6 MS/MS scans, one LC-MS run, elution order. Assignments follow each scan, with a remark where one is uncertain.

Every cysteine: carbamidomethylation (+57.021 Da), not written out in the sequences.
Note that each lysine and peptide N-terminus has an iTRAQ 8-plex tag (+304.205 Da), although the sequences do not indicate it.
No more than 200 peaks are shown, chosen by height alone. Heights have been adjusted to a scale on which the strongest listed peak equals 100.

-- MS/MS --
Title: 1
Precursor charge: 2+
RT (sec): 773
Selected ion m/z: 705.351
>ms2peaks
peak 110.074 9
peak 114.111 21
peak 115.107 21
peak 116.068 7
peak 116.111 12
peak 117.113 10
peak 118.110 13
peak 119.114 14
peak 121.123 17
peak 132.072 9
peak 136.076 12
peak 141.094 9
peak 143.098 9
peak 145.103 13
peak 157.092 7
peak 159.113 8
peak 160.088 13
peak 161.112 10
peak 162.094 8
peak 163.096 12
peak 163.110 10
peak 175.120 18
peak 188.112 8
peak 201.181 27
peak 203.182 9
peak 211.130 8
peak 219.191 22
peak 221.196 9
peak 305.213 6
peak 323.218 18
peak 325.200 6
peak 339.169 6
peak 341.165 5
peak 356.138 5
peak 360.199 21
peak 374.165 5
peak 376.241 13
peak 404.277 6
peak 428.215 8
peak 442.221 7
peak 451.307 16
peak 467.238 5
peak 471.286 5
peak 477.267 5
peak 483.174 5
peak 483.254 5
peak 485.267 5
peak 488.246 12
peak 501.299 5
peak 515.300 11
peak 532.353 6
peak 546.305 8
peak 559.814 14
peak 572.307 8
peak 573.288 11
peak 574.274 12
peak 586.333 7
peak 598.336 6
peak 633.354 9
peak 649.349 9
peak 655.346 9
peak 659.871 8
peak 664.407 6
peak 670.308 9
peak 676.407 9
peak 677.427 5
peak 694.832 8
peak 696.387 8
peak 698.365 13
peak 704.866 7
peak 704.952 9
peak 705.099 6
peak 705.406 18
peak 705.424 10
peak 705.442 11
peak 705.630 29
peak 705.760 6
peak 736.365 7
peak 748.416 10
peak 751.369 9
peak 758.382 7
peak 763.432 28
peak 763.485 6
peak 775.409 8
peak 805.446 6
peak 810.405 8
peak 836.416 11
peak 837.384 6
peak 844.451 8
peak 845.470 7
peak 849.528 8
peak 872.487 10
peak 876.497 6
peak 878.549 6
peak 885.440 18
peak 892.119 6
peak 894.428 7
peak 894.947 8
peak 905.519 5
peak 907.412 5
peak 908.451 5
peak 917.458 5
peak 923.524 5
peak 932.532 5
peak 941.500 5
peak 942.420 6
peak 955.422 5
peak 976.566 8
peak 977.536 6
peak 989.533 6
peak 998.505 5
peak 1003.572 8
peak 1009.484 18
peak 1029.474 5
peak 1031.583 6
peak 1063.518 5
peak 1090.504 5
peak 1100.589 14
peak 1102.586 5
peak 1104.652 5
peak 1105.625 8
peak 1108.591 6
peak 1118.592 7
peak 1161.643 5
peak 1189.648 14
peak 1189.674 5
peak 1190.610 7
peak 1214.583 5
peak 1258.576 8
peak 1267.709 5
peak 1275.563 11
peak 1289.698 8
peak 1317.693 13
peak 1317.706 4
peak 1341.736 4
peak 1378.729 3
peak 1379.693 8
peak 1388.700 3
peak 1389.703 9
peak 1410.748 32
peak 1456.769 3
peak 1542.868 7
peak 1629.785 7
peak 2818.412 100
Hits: no reliable match

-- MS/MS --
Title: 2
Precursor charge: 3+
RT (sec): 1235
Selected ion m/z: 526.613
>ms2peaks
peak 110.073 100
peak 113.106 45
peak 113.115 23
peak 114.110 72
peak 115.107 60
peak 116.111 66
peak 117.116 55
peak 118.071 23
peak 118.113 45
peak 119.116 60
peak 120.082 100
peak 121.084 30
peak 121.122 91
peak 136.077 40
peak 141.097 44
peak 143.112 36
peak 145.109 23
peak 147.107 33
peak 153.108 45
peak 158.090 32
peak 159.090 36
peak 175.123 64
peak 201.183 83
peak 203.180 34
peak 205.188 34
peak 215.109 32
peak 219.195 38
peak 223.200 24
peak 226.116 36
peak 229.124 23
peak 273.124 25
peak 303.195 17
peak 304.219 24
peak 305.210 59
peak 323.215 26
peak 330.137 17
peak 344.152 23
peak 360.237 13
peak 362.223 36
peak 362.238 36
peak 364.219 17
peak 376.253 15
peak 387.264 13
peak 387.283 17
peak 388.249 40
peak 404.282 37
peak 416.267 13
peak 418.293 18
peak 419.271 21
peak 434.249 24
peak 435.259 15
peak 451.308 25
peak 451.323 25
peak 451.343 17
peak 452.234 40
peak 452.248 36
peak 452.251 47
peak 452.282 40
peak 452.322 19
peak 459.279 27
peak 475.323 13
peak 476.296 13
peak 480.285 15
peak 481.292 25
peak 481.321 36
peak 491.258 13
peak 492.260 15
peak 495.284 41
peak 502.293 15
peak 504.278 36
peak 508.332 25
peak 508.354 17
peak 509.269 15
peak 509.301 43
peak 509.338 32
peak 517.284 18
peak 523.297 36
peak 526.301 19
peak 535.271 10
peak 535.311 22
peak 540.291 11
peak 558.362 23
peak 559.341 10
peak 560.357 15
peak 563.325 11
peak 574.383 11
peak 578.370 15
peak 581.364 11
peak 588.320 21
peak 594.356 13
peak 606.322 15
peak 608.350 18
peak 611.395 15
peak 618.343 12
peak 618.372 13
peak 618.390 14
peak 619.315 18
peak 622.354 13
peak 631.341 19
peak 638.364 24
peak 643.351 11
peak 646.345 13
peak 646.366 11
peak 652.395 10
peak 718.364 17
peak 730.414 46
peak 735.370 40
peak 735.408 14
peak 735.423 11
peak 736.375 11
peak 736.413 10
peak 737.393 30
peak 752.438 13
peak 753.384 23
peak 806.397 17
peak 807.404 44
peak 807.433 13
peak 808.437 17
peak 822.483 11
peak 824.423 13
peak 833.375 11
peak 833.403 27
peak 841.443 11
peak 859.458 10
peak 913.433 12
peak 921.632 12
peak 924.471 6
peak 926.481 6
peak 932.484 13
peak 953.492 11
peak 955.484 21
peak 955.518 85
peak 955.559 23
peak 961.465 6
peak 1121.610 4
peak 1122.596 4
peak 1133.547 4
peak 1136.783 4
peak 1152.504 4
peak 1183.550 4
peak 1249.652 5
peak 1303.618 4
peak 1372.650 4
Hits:
  GFHVDVDLTDR	fairly confident, 90%
Fragment assignments:
175.123,y1
504.278,y4
619.315,y5
718.364,y6
833.403,y7
932.484,y8
535.271,y9^2
362.238,b1
509.301,b2
646.345,b3
480.285,b6^2
158.090,y1-NH3
273.124,y2-NH3
364.219,b4-H2O^2
481.321,a2
618.372,a3
110.073,Imm-H
305.210,intact tag
113.106,reporter ion
113.115,reporter ion
114.110,reporter ion
115.107,reporter ion
116.111,reporter ion
117.116,reporter ion
118.113,reporter ion
119.116,reporter ion
121.122,reporter ion
Likely also present: M(+15.99)AVPQVEDIVR (3+), giving b2 523.297, b3 622.354, y5 631.341, y6 730.414, y8 955.518

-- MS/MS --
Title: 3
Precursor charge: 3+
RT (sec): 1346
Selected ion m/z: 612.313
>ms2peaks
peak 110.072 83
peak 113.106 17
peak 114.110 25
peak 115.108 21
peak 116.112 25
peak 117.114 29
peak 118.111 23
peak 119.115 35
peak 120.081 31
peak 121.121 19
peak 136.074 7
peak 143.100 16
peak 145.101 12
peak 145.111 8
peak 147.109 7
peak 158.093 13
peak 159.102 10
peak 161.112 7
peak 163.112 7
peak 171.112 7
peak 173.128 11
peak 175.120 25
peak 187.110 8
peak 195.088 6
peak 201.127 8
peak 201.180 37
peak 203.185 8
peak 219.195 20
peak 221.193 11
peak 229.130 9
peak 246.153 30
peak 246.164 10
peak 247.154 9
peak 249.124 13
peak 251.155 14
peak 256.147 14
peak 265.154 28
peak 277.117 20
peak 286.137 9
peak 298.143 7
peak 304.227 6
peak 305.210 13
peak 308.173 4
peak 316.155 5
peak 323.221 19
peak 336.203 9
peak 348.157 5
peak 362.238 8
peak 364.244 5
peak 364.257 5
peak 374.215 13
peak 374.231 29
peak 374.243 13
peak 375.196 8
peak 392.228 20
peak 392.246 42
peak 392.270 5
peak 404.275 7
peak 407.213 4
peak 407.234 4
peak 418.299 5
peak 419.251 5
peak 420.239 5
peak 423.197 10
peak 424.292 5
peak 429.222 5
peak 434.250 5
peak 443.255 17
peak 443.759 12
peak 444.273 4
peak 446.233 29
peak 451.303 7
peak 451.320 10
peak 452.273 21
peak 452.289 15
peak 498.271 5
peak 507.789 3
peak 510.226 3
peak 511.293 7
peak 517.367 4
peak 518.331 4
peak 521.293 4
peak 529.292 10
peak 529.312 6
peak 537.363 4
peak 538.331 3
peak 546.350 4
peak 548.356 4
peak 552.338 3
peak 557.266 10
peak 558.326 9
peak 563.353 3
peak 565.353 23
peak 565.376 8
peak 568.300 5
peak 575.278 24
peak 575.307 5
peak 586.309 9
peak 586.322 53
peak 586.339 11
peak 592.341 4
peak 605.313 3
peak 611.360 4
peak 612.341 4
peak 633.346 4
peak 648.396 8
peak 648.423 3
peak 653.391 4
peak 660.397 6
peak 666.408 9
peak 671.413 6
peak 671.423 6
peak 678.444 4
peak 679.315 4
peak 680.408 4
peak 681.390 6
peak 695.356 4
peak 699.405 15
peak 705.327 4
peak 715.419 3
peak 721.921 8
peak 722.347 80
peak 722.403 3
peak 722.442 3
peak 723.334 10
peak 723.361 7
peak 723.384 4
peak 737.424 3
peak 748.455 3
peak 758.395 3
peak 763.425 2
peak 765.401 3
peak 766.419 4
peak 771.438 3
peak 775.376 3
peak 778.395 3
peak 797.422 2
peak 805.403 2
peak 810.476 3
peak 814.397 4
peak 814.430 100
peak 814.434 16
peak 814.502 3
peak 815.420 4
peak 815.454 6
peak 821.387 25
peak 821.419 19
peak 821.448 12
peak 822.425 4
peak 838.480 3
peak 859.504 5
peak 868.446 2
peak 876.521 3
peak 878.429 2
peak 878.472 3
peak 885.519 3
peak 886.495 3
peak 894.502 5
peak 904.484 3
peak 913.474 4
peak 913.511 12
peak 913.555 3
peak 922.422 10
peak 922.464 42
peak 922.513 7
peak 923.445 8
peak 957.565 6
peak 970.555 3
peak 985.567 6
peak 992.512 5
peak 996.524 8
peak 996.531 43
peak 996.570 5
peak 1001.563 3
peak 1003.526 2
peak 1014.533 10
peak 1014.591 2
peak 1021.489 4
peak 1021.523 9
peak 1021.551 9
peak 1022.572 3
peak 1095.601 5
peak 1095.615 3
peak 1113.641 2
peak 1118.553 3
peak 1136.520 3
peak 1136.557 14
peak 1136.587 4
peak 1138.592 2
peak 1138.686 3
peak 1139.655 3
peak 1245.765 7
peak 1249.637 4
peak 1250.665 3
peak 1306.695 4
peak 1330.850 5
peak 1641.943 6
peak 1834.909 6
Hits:
  SHGLDVTVFEAEAR	confident, 99%
Fragment assignments:
175.120,y1
246.153,y2
375.196,y3
446.233,y4
575.278,y5
722.347,y6
821.419,y7
922.464,y8
1021.523,y9
1136.557,y10
1249.637,y11
1306.695,y12
392.246,b1
529.312,b2
265.154,b2^2
586.322,b3
699.405,b4
814.434,b5
913.511,b6
1014.533,b7
507.789,b7^2
1113.641,b8
695.356,b10^2
158.093,y1-NH3
229.130,y2-NH3
557.266,y5-H2O
705.327,y6-NH3
1003.526,y9-H2O
1118.553,y10-H2O
511.293,b2-H2O
256.147,b2-H2O^2
568.300,b3-H2O
681.390,b4-H2O
996.531,b7-H2O
1095.615,b8-H2O
364.244,a1
558.326,a3
671.413,a4
885.519,a6
171.112,int(GL)
173.128,int(VT-CO)
195.088,int(HG)
201.127,int(VT)
249.124,int(FE-CO)
277.117,int(FE)
286.137,int(GLD)
298.143,int(DVT-H2O)
308.173,int(HGL)
316.155,int(DVT)
348.157,int(FEA)
423.197,int(HGLD)
110.072,Imm-H
305.210,intact tag
113.106,reporter ion
114.110,reporter ion
115.108,reporter ion
116.112,reporter ion
117.114,reporter ion
118.111,reporter ion
119.115,reporter ion
121.121,reporter ion
247.154,y2 M+1
822.425,y7 M+1

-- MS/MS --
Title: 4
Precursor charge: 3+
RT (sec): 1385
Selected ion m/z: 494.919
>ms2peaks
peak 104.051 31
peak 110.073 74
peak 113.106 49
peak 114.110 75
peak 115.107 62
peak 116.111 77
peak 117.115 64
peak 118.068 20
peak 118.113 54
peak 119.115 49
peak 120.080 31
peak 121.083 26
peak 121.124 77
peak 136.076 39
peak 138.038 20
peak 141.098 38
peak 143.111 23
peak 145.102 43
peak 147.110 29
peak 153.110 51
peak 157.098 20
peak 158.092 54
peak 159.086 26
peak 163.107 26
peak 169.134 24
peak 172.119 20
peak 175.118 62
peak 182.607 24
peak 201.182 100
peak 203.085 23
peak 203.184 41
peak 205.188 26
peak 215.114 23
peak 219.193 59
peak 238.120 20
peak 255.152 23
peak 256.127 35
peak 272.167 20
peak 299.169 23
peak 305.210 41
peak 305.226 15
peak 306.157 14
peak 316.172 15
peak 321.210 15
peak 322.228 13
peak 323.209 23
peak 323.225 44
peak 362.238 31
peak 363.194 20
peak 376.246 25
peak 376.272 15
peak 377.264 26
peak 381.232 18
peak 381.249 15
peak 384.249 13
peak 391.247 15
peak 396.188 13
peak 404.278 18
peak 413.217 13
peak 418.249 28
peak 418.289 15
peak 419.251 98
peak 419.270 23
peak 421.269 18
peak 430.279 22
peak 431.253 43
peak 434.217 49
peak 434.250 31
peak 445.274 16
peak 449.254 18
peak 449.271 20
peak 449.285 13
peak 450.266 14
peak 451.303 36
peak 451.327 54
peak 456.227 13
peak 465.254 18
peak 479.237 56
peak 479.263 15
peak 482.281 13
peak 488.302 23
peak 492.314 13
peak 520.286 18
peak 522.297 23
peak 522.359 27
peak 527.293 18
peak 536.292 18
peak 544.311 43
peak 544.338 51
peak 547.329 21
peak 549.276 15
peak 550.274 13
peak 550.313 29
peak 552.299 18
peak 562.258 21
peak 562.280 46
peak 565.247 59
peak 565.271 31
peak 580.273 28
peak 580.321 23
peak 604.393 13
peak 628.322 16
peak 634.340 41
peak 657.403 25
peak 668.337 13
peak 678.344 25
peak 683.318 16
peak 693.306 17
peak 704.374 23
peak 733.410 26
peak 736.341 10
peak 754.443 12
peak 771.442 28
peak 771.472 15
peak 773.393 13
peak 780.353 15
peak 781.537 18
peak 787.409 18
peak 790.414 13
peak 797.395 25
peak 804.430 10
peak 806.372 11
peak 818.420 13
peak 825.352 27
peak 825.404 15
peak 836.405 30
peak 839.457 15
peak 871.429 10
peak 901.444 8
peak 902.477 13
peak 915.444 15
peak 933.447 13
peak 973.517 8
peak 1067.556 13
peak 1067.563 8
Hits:
  NMPGTIMAMGR	confident, 99%
Fragment assignments:
175.118,y1
363.194,y3
434.217,y4
565.247,y5
678.344,y6
836.405,y8
933.447,y9
419.251,b1
550.313,b2
704.374,b4
158.092,y1-NH3
215.114,y2-NH3
818.420,y8-H2O
915.444,y9-H2O
787.409,b5-H2O
901.444,b6-NH3
391.247,a1
522.297,a2
238.120,int(PGT-H2O)
256.127,int(PGT)
316.172,int(IMA)
104.051,Imm-M
305.210,intact tag
113.106,reporter ion
114.110,reporter ion
115.107,reporter ion
116.111,reporter ion
117.115,reporter ion
118.113,reporter ion
119.115,reporter ion

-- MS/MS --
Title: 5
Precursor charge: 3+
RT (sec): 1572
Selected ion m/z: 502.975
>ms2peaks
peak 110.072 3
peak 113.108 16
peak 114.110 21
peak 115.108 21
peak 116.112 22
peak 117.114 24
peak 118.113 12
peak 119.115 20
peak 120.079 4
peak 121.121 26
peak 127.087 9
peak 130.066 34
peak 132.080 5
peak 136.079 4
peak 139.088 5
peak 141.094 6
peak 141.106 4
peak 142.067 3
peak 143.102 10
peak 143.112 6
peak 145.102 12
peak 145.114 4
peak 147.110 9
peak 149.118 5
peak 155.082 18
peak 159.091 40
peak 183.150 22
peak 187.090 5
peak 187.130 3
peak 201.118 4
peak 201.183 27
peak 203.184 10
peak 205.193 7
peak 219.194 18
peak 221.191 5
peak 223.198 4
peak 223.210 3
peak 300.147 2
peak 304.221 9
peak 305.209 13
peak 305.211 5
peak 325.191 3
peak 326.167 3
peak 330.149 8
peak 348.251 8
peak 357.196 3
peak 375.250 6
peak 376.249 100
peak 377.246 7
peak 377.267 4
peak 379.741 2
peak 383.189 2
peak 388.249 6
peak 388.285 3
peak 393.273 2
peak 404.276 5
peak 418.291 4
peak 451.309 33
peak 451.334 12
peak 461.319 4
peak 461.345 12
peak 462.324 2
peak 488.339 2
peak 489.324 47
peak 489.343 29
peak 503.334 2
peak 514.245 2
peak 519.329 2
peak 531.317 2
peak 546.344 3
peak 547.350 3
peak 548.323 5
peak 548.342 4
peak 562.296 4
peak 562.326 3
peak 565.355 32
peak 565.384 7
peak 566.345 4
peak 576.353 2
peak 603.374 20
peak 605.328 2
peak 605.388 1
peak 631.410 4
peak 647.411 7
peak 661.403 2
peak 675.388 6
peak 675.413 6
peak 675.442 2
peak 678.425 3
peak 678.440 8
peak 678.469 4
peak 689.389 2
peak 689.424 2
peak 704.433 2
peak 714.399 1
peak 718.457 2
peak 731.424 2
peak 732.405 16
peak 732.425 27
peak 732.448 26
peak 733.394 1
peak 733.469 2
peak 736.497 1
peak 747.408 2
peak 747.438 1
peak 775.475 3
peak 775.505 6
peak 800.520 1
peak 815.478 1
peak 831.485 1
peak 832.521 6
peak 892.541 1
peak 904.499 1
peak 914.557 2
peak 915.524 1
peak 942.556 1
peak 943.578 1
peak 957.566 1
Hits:
  ALWGPLNK	confident, 99%
Fragment assignments:
451.309,y1
565.355,y2
678.440,y3
775.505,y4
388.249,y4^2
832.521,y5
566.345,y7^2
376.249,b1
489.343,b2
675.413,b3
732.425,b4
942.556,b6
547.350,y2-H2O
548.342,y2-NH3
661.403,y3-NH3
379.741,y4-NH3^2
815.478,y5-NH3
714.399,b4-H2O
348.251,a1
461.345,a2
647.411,a3
704.433,a4
325.191,int(PLN)
357.196,int(LWG)
159.091,Imm-W
305.211,intact tag
113.108,reporter ion
114.110,reporter ion
115.108,reporter ion
116.112,reporter ion
117.114,reporter ion
118.113,reporter ion
119.115,reporter ion
121.121,reporter ion
377.246,b1 M+1

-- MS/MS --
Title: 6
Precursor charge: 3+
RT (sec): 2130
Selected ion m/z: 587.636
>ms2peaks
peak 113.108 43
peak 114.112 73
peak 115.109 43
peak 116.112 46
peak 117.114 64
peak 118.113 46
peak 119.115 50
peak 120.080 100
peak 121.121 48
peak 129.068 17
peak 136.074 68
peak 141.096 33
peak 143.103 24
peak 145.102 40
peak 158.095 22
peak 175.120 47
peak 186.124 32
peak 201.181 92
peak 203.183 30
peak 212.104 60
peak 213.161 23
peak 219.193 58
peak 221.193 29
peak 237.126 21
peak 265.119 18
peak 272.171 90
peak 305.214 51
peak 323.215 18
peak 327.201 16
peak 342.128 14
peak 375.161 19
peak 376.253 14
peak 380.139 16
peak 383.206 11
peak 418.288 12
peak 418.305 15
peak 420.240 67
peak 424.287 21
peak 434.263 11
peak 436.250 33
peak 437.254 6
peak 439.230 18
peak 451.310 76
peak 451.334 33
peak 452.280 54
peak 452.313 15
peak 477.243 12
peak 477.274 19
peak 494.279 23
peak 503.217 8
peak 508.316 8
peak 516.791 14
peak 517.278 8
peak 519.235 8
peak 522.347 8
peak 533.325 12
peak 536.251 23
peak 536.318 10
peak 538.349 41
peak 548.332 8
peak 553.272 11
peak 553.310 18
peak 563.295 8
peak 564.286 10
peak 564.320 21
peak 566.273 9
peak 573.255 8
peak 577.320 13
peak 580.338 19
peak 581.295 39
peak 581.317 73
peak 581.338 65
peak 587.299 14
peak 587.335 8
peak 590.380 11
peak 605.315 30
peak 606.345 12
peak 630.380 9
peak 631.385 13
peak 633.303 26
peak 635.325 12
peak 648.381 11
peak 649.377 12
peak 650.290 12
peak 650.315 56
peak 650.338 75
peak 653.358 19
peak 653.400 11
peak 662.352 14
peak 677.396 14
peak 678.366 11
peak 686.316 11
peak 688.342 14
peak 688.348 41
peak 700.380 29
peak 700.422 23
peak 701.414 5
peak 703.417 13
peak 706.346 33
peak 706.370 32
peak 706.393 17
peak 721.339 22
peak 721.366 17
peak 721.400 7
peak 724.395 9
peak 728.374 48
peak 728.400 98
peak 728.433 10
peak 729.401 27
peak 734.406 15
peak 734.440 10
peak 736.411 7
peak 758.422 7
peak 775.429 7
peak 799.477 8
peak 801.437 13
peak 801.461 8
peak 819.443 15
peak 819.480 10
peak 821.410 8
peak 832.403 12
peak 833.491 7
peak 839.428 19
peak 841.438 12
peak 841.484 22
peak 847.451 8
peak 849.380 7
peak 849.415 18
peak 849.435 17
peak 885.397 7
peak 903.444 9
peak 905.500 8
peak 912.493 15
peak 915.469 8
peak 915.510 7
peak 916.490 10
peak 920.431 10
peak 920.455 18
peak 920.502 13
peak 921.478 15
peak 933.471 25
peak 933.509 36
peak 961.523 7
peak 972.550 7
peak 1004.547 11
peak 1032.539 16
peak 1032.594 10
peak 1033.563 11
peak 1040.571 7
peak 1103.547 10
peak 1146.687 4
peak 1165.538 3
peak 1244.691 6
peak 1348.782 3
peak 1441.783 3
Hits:
  FEFIAQAPNYTR	confident, 99%
Fragment assignments:
175.120,y1
439.230,y3
553.272,y4
650.315,y5
721.366,y6
849.415,y7
920.455,y8
1033.563,y9
517.278,y9^2
452.280,b1
581.317,b2
728.400,b3
841.484,b4
912.493,b5
1040.571,b6
158.095,y1-NH3
536.251,y4-NH3
633.303,y5-NH3
832.403,y7-NH3
903.444,y8-NH3
563.295,b2-H2O
424.287,a1
553.310,a2
700.380,a3
375.161,int(PNY)
136.074,Imm-Y
305.214,intact tag
113.108,reporter ion
114.112,reporter ion
115.109,reporter ion
116.112,reporter ion
117.114,reporter ion
118.113,reporter ion
119.115,reporter ion
121.121,reporter ion
729.401,b3 M+1

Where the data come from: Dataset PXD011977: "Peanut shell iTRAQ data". The biological material was derived from Arachis hypogaea. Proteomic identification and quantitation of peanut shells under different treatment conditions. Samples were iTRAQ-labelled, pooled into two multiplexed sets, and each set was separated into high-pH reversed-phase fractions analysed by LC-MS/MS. Recorded for this sample: run type: fraction series; material: shell; extract: high-pH reversed-phase peptide fraction; itraq channels: mixed treatment conditions. Protease: trypsin. Acquisition was done on TripleTOF 5600.